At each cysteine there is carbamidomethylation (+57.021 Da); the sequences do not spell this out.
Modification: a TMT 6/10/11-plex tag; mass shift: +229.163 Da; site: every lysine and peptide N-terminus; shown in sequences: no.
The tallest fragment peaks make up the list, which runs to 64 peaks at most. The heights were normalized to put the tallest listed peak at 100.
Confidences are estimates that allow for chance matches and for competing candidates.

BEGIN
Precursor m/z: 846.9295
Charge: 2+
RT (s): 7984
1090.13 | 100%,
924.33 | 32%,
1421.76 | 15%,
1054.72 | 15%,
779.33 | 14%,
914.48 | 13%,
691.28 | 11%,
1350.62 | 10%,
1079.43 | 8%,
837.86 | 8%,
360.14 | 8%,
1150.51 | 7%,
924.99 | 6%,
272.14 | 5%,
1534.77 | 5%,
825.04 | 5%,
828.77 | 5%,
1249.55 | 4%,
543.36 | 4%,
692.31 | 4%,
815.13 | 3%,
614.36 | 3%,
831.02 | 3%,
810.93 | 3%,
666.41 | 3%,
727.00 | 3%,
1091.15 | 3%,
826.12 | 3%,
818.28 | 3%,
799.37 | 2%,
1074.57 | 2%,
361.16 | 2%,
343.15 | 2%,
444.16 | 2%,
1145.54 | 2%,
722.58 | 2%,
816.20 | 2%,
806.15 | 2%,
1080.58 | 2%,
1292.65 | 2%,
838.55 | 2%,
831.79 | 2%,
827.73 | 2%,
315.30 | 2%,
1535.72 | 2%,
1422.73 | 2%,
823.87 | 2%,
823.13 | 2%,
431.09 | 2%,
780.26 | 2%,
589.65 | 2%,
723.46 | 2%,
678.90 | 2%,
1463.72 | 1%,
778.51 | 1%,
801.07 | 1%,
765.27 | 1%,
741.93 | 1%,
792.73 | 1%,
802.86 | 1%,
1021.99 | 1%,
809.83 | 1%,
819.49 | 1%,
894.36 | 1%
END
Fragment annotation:
1421.76 b11
779.33 y6
914.48 b7
1350.62 y12
1079.43 y9
837.86 precursor-H2O²⁺
1150.51 y10
272.14 y2
1249.55 y11
543.36 b3
614.36 b4
799.37 b6
1074.57 b8
343.15 b1
444.16 b2
1145.54 b9
1080.58 y9 M+1
1292.65 b10
1422.73 b11 M+1
780.26 y6 M+1
Peptide matches:
1) ITVAGQDCAFEPR (confidence 0.99)
Formula: C70[13C]4H118N19[15N]O23S
Calculated monoisotopic mass: 1691.8504 Da
Precursor error: -3.5 ppm
Matched intensity: 30%
Cleavages seen: 10 of 12
Taxon: Rattus norvegicus
Stretches of unproven order: G5-Q6, P12-R13

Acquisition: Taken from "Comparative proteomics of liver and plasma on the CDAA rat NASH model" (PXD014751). The origin of the sample is Rattus norvegicus. Sample conditions: strain: Han Wistar (RjHan:WI); time: 12 weeks on diet; diet: CDAA and CSAA animals mixed in one TMT plex. Proteolytic enzyme: trypsin. Fragmentation by CID; spectra measured on Orbitrap Fusion Lumos. Expect fragment mass errors of up to 0.5 m/z.